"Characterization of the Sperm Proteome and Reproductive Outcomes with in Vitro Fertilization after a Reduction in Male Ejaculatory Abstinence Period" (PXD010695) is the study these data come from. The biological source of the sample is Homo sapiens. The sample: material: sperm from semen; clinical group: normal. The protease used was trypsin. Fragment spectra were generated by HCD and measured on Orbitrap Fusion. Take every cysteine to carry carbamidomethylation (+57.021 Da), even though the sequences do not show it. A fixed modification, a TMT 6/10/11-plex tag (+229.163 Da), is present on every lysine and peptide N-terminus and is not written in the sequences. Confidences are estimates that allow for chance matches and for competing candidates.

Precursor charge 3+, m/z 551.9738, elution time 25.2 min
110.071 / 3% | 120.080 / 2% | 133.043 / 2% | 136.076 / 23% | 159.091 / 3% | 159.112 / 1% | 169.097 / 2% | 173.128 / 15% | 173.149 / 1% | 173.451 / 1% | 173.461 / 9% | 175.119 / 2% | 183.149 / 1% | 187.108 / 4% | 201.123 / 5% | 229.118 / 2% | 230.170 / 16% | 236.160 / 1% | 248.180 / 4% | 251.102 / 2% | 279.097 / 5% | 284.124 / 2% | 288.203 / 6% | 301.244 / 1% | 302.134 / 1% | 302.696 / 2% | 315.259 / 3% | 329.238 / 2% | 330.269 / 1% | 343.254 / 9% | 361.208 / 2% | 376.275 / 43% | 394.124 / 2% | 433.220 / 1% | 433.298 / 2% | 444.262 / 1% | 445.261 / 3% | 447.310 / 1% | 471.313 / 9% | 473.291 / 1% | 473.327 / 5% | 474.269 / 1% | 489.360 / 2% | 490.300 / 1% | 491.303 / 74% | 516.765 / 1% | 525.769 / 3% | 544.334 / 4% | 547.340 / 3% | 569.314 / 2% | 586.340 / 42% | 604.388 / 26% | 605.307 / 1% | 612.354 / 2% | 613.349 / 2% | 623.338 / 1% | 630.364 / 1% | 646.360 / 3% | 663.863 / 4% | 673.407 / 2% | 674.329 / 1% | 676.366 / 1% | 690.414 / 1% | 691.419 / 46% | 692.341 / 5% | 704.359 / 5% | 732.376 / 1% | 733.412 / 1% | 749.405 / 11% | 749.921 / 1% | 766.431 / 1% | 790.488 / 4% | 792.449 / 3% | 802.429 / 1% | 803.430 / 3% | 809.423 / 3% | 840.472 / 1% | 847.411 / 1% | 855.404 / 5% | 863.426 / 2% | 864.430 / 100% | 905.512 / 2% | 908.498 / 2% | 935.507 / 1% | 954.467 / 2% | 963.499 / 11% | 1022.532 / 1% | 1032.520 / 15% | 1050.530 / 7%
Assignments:
ion	m/z
y1 +K	376.275
y2 +D	491.303
y3 +L	604.388
y3++	302.696
y4 +S	691.419
y5 +V	790.488
y6 +D	905.512
b1 +I	343.254
b2 +Q	471.313
b3 +D	586.340
b4 +Y	749.405
b5 +D	864.430
b6 +V	963.499
b7 +S	1050.530
y2-H2O	473.291
y4-H2O	673.407
b3-NH3	569.314
b4-NH3	732.376
b5-NH3	847.411
b7-H2O	1032.520
a1	315.259
a6	935.507
a7	1022.532
internal-VS-CO	159.112
internal-VS-H2O	169.097
internal-SL-CO	173.128
internal-VS	187.108
internal-SL	201.123
internal-LD	229.118
internal-DY-CO	251.102
internal-DY	279.097
internal-DVS-H2O	284.124
internal-DVS	302.134
internal-DYD	394.124
immonium Y	136.076
tag ion	230.170
Match: IQDYDVSLDK
Match probability: 99%
Close rivals: nothing close
Modified residues: only the fixed ones; Calculated mass: 1652.9027 Da; Backbone bonds with an ion: 9 of 9; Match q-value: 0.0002; Protein: Ubiquitin carboxyl-terminal hydrolase 7 (USP7, Q93009); Protein positions: 746-755; Species: Homo sapiens; Measured neutral mass: 1652.900 Da; Order not fixed by the main ion series: none